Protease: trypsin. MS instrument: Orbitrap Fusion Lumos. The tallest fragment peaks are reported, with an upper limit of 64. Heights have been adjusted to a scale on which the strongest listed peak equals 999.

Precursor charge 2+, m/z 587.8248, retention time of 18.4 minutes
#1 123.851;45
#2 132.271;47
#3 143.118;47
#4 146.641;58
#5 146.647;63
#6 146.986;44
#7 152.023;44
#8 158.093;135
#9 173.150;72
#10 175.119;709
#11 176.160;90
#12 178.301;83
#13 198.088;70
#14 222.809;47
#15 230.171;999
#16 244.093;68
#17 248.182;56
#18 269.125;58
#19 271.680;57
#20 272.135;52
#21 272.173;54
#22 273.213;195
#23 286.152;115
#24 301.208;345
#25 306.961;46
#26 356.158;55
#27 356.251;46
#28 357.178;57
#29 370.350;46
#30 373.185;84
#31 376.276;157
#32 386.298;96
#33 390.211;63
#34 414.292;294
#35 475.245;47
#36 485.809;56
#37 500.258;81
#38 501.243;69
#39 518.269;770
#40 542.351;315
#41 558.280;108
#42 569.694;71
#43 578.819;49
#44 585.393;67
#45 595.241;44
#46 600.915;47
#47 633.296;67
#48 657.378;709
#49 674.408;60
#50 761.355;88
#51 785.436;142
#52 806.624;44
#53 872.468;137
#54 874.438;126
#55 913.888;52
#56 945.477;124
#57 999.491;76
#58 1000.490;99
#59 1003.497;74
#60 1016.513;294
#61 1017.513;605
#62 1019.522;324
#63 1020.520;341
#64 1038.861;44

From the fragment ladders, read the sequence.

The precursor sits at m/z 587.8248 with charge 2+, so the neutral mass is 1173.635 Da.

y series from the C-terminal end, starting value H2O + H+ (19.018):
y1 175.119: +156.101 = R
y3 390.211: +215.092 = a gap that fits N + T, or Q + S (order open)
y4 518.269: +128.058 = Q
y5 633.296: +115.027 = D
y6 761.355: +128.059 = Q
y7 874.438: +113.083 = L/I
Taking the last y ion from MH+ leaves 300.20 = A with the terminal +229.16

The b ladder begins at 1.007 (a proton) and is read from the N-terminus:
b1 301.208: +300.201 = A with the terminal +229.16
b2 414.292: +113.084 = L/I
b3 542.351: +128.059 = Q
b4 657.378: +115.027 = D
b5 785.436: +128.058 = Q
b6 872.468: +87.032 = S
The last b ion falls 284.16 short of MH+ minus water, which corresponds to a gap that fits Q + R (order open)

The complement of y 175.119 lies 128.06 from b 872.468: Q

The peptide that matches is (tmt)-ALQDQSQR, with a calculated mass of 1173.630 Da. The mass differences alone cannot distinguish L from I.

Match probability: 0.99
Peak identities:
158.093 y1-NH3
175.119 y1
230.171 cleaved tag
244.093 internal QD
273.213 a1
286.152 y2-NH3
301.208 b1
357.178 internal LQD
373.185 y3-NH3
386.298 a2
390.211 y3
414.292 b2
500.258 y4-H2O
501.243 y4-NH3
518.269 y4
542.351 b3
578.819 prec-H2O(2+)
633.296 y5
657.378 b4
761.355 y6
785.436 b5
872.468 b6
874.438 y7